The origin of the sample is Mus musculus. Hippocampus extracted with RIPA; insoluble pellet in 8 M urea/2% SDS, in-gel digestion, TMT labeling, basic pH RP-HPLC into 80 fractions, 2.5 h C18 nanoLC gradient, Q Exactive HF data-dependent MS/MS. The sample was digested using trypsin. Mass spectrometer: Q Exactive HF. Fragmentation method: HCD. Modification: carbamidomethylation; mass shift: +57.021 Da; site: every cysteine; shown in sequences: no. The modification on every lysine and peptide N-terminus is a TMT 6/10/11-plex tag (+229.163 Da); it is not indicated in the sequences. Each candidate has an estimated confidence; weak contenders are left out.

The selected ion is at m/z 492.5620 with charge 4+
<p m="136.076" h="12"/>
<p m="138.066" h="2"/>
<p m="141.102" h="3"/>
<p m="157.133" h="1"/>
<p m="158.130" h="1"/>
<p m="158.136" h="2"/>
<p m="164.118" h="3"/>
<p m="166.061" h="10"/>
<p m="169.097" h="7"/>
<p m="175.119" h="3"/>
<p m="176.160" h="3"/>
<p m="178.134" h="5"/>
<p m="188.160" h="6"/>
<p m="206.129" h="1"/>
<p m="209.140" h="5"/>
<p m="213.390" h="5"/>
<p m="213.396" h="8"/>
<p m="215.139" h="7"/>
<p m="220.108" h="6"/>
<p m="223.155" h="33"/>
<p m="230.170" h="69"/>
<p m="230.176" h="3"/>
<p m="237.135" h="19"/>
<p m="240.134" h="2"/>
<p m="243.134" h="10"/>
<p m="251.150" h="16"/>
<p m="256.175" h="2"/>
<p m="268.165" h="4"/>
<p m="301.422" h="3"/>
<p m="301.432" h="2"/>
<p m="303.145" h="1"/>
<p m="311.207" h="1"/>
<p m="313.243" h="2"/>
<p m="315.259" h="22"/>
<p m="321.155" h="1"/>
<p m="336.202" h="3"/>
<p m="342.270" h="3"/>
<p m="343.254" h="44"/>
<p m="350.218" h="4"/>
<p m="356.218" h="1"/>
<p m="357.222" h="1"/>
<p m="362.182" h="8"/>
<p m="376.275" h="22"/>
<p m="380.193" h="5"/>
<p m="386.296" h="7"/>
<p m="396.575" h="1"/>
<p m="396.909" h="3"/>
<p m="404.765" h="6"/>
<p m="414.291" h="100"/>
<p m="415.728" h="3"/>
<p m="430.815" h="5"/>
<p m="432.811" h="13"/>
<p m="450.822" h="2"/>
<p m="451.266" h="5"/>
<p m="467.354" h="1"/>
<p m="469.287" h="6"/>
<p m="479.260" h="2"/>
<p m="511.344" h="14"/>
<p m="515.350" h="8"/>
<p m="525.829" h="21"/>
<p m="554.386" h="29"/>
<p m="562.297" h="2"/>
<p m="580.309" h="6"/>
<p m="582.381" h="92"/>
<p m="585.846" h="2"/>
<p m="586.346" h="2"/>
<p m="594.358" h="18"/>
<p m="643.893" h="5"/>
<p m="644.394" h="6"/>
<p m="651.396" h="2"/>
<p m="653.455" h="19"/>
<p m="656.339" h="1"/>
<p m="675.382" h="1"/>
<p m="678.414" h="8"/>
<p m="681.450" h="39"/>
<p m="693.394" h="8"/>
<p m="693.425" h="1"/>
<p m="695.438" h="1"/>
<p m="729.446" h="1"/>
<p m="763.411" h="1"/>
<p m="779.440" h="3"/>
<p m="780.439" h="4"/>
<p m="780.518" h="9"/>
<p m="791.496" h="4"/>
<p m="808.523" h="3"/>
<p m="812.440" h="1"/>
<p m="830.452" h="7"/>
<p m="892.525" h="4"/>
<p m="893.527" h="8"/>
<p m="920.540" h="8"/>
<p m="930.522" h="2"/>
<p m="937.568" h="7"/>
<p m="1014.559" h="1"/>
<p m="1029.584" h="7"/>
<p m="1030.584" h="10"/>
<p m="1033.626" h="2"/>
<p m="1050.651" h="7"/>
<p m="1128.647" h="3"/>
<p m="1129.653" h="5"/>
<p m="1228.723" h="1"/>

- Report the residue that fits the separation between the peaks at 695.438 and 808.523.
  Delta = 113.085; match: leucine or isoleucine (L/I) (residue mass 113.084).

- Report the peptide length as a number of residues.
  The peptide has 13 residues.

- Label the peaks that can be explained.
  376.275 → y1
695.438 → y3
808.523 → y4
404.765 → y4^2
937.568 → y5
469.287 → y5^2
1050.651 → y6
525.829 → y6^2
594.358 → y7^2
396.575 → y7^3
643.893 → y8^2
693.425 → y9^2
343.254 → b1
414.291 → b2
511.344 → b3
582.381 → b4
681.450 → b5
780.518 → b6
515.350 → y2-NH3
678.414 → y3-NH3
791.496 → y4-NH3
920.540 → y5-NH3
1033.626 → y6-NH3
585.846 → y7-NH3^2
315.259 → a1
386.296 → a2
554.386 → a4
653.455 → a5
141.102 → internal-AP-CO
169.097 → internal-AP
209.140 → internal-VH-CO
215.139 → internal-IE-CO
223.155 → internal-HI-CO
237.135 → internal-VH
240.134 → internal-APA
243.134 → internal-IE
251.150 → internal-HI
268.165 → internal-PAV
336.202 → internal-VVH
350.218 → internal-VHI
356.218 → internal-IEL
362.182 → internal-HIE-H2O
380.193 → internal-HIE
479.260 → internal-VHIE
562.297 → internal-ELYR
136.076 → Imm-Y
230.170 → cleaved tag
586.346 → y7-NH3^2 13C
644.394 → y8^2 13C

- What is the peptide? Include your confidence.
  * IAPAVVHIELYRK (confidence 0.99)

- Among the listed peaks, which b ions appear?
  b1, b2, b3, b4, b5 and b6.

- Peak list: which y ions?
  y1, y3, y4, y5, y6, y7, y8 and y9.